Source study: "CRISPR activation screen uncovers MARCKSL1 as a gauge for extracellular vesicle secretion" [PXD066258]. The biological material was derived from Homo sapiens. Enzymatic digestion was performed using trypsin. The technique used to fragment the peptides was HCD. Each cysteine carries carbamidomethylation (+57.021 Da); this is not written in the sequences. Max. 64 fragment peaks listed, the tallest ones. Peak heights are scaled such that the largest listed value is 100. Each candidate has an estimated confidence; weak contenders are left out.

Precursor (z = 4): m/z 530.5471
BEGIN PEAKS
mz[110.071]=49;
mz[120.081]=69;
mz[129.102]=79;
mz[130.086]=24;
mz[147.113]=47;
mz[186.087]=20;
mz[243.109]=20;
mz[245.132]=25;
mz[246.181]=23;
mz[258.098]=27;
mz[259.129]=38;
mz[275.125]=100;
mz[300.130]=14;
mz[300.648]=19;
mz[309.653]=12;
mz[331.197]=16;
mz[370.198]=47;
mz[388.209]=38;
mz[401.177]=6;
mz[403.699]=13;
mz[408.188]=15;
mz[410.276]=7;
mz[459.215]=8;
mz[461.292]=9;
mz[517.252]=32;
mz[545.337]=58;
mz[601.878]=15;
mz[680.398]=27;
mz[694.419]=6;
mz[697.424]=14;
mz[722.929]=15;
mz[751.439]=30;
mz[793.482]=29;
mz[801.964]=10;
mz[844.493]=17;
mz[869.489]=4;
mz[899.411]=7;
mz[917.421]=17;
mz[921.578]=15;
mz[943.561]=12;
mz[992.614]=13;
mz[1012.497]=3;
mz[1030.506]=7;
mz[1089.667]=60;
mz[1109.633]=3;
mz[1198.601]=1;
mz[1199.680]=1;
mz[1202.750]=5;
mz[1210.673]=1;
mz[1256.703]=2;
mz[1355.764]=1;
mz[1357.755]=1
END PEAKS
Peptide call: HHIETGGGQLPAKLSSLFVK
Est. probability: 0.99
Other possibilities: none
Modified residues: none | Monoisotopic mass: 2118.1586 Da | Mass error: +0.3 ppm | Intensity explained: 86% | Bond coverage: 14 of 19 | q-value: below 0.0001 | Organism: Homo sapiens | Precursor neutral mass: 2118.159 Da | Order not shown by the fragments: G8-Q9, S15-F18
Peak identities:
275.125 b2
129.102 y1-H2O
120.081 imm. F
1089.667 y10
545.337 y10 2+
110.071 imm. H
147.113 y1
370.198 b3-H2O
259.129 b4 2+
388.209 b3
517.252 b4
751.439 y15 2+
793.482 y7
680.398 y6
130.086 y1-NH3
246.181 y2
186.087 int. GQ
243.109 int. GGQ
300.648 b5-H2O 2+
917.421 b9
601.878 y11 2+
722.929 y14 2+
921.578 y8
300.130 int. GGGQ
992.614 y9
309.653 b5 2+
801.964 y16 2+
461.292 y8 2+
459.215 b9 2+
899.411 b9-H2O
1030.506 b10
410.276 int. LPAK
694.419 y13 2+
1202.750 y11
1012.497 b10-H2O
1198.601 b12